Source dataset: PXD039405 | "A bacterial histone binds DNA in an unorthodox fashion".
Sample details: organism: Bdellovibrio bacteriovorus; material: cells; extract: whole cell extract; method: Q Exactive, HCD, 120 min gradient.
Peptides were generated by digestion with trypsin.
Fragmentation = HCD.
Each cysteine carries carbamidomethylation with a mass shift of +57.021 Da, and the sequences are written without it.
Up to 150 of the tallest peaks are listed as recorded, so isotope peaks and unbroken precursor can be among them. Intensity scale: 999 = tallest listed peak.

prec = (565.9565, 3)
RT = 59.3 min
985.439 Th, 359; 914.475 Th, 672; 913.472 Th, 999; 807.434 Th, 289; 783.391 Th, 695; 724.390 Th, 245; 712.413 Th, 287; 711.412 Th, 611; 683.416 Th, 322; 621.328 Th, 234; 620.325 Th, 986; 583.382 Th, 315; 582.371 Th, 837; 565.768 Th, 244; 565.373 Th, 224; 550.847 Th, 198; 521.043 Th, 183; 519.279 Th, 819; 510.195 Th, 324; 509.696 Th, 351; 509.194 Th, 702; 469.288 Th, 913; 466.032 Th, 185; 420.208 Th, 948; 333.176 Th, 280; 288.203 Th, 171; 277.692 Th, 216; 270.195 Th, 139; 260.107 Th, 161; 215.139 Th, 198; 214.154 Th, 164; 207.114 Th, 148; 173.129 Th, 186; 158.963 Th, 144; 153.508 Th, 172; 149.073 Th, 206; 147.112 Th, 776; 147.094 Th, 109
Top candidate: LRQALESDYTVSGEK, 99%
Modifications: none | Theoretical neutral mass: 1694.8475 Da | Precursor error: +0.1 ppm | Intensity explained: 66% | Backbone bonds with an ion: 10 of 14 | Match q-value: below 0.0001 | From protein: Hydrolase (B9G79_13710, A0A1Z3NAR1) | Location: 194-208 | Neutral mass: 1694.848 Da
Labelled peaks:
ion	m/z
y1	147.112
y3	333.176
y4	420.208
y5	519.279
y6	620.325
y7	783.391
y9	985.439
b2	270.195
b4	469.288
b5	582.371
b6	711.412
b8	913.472
a6	683.416
y6 isotope	621.328
b6 isotope	712.413
b8 isotope	914.475